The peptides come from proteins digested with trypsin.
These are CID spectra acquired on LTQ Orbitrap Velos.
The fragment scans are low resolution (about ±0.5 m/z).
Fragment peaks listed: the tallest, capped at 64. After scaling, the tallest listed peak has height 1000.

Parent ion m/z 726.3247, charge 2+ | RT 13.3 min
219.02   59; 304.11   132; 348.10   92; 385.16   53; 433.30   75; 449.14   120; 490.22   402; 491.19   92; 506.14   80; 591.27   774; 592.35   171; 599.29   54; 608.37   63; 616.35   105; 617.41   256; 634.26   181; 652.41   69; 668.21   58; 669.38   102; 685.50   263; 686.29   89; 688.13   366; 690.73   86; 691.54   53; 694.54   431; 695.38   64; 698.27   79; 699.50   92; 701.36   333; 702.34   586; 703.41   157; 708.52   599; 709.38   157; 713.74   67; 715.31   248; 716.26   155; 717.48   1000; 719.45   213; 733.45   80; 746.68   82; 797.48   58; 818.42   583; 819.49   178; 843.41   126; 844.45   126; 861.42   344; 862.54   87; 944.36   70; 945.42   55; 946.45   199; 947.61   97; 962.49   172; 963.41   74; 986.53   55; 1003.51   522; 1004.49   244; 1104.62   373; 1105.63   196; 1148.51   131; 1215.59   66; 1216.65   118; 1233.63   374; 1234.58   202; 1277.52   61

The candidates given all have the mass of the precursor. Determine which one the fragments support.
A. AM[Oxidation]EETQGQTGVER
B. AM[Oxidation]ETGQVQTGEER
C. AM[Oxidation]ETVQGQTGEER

(B)
Matching the b and y ions to the spectrum gives 10 for A, 22 for B and 18 for C.

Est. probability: 0.99
Assignments:
304.11,y(2)
433.30,y(3)
490.22,y(4)
591.27,y(5)
719.45,y(6)
818.42,y(7)
946.45,y(8)
1003.51,y(9)
1104.62,y(10)
1233.63,y(11)
617.41,y(11) 2+
219.02,b(2)
348.10,b(3)
449.14,b(4)
506.14,b(5)
634.26,b(6)
733.45,b(7)
861.42,b(8)
962.49,b(9)
1148.51,b(11)
1277.52,b(12)
702.34,y(6)-NH3
986.53,y(9)-NH3
1215.59,y(11)-H2O
1216.65,y(11)-NH3
608.37,y(11)-H2O 2+
616.35,b(6)-H2O
715.31,b(7)-H2O
843.41,b(8)-H2O
844.45,b(8)-NH3
944.36,b(9)-H2O
717.48,prec-H2O 2+
491.19,y(4) isotope
592.35,y(5) isotope
703.41,y(6)-NH3 isotope
819.49,y(7) isotope
862.54,b(8) isotope
947.61,y(8) isotope
963.41,b(9) isotope
1004.49,y(9) isotope
1105.63,y(10) isotope
1234.58,y(11) isotope